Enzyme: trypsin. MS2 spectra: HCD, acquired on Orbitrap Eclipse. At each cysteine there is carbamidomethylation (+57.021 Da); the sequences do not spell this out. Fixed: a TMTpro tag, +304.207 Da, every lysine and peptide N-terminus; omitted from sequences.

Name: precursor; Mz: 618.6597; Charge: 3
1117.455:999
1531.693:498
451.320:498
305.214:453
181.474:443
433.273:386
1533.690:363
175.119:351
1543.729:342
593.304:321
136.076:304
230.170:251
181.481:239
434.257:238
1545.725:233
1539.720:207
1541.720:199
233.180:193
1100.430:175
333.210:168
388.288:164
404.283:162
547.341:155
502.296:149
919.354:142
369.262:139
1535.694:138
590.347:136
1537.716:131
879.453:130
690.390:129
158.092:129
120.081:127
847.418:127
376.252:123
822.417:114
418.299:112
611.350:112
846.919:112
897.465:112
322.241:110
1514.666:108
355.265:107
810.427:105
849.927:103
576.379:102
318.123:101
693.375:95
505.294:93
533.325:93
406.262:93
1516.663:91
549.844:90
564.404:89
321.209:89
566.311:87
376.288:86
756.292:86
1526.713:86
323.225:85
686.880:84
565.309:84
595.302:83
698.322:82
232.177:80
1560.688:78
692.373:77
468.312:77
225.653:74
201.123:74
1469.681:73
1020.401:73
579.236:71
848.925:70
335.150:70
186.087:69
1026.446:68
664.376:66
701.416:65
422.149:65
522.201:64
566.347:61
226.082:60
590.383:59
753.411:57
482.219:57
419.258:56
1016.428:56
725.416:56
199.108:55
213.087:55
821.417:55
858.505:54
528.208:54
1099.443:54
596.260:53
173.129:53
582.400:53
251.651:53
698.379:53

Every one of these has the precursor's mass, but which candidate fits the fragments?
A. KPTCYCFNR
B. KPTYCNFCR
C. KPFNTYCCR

B. Ion matches (b and y): 7 for A, 12 for B and 5 for C.

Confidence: 99%
Peak annotations: y8 = 1117.455; tag ion = 305.214; y1 = 175.119; immonium Y = 136.076; y8-17 = 1100.430; y6 = 919.354; b1(2+) = 369.262; y1-17 = 158.092; immonium F = 120.081; y2-17 = 318.123; b4(2+) = 549.844; y5 = 756.292; b6(2+) = 686.880; b3(2+) = 468.312; y7 = 1020.401; y4-17 = 579.236; y2 = 335.150; CNF internal = 422.149; PTYC internal = 522.201; y3 = 482.219; y8-18 = 1099.443; y4 = 596.260